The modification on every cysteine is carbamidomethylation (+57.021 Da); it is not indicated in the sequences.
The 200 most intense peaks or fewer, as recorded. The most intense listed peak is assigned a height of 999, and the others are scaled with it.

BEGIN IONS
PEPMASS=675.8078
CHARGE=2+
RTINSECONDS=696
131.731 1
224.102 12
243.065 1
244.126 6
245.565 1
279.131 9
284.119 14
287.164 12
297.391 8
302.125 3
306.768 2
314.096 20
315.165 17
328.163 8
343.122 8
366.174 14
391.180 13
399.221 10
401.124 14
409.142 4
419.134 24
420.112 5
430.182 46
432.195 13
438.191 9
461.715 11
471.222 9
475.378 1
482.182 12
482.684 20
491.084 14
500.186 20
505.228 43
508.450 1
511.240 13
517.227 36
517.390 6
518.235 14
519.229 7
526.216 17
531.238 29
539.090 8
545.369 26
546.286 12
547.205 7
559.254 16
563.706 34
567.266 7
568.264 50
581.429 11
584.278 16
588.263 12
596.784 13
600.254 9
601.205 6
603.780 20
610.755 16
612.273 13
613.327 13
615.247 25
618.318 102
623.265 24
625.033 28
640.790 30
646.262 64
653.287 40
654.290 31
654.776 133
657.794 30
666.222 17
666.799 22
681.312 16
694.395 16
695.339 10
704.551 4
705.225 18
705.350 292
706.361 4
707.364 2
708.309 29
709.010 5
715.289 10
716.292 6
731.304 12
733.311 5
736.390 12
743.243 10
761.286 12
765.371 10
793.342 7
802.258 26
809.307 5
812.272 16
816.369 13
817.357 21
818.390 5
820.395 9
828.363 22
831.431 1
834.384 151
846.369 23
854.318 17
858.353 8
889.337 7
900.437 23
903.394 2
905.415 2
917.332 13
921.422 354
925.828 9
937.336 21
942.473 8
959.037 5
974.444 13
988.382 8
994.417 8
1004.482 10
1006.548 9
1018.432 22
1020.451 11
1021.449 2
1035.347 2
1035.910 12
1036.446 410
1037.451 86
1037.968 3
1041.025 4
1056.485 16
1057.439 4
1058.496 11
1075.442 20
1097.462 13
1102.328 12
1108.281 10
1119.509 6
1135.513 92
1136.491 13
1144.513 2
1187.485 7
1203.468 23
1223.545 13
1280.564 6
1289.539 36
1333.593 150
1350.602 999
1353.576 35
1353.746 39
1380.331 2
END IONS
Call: AGSVDSESLNDTR
Probability: 99%
Modified residues: none
Formula: C52H87N17O25
Calculated monoisotopic mass: 1349.6059 Da
Matched intensity: 62%
Backbone bonds with an ion: 8 of 12
Fragment ions:
m/z 505.23: y(4)
m/z 618.32: y(5) +L
m/z 705.35: y(6) +S
m/z 834.38: y(7) +E
m/z 921.42: y(8) +S
m/z 1036.45: y(9) +D
m/z 1135.51: y(10) +V
m/z 568.26: y(10)++
m/z 315.17: b(4)
m/z 430.18: b(5) +D
m/z 517.23: b(6) +S
m/z 646.26: b(7) +E
m/z 846.37: b(9) +SL
m/z 1075.44: b(11) +ND
m/z 816.37: y(7)-H2O
m/z 817.36: y(7)-NH3
m/z 903.39: y(8)-H2O
m/z 1018.43: y(9)-H2O
m/z 559.25: y(10)-H2O++
m/z 715.29: b(8)-H2O
m/z 828.36: b(9)-H2O
m/z 1057.44: b(11)-H2O
m/z 666.80: prec-H2O++
m/z 1350.60: prec
m/z 244.13: int GSV
m/z 518.24: b(6) isotope
m/z 716.29: b(8)-H2O isotope
m/z 1037.45: y(9) isotope

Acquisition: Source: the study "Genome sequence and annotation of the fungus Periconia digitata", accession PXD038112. The sample was obtained from Periconia digitata. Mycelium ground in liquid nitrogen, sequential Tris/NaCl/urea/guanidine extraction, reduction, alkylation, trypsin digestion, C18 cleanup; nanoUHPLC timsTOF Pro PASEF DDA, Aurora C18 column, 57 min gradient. Sample details: strain: Y3 (CNCM I-4278); material: mycelium. Digestion of the proteins employed trypsin. For these measurements the instrument was timsTOF Pro.